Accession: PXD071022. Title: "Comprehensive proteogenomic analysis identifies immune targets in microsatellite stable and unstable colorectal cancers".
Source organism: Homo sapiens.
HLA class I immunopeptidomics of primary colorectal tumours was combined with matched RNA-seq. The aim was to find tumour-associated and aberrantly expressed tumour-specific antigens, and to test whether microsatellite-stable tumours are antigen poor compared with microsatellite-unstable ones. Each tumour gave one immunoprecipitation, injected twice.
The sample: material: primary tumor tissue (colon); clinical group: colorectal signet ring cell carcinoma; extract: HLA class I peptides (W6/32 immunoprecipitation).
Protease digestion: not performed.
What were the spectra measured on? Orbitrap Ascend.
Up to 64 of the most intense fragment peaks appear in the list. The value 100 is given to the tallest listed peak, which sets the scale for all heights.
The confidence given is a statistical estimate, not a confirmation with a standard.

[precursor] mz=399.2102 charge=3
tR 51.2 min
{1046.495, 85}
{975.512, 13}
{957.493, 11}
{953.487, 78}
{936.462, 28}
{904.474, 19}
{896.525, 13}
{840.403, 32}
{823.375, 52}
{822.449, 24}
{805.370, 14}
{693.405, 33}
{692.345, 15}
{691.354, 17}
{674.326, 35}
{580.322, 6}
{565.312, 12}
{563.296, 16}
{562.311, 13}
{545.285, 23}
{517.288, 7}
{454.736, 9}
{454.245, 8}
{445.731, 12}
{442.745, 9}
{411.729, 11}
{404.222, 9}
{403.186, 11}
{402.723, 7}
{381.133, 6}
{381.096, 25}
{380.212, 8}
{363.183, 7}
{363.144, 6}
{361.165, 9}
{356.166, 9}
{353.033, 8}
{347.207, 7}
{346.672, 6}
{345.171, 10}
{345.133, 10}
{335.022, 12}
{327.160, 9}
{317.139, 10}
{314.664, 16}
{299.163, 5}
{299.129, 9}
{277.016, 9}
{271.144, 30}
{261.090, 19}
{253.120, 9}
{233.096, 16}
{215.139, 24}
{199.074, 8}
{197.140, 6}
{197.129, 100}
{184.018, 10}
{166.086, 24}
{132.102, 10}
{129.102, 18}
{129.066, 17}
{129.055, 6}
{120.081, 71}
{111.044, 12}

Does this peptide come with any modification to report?
None.

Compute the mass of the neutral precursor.
Applying (m/z − 1.00728) × 3 yields 1194.609 Da.

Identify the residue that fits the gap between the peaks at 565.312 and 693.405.
Measured gap 128.093 versus residue mass 128.095: a match to lysine (K).

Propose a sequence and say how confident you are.
EIMEKRYNL
Assignment confidence: secure

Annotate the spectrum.
132.102 is y1+ | 565.312 is y4+ | 693.405 is y5+ | 347.207 is y5++ | 822.449 is y6+ | 411.729 is y6++ | 953.487 is y7+ | 402.723 is y6-H2O++ | 936.462 is y7-NH3+ | 356.166 is b3-H2O+ | 215.139 is a2+ | 545.285 is int. MEKR | 562.311 is int. KRYN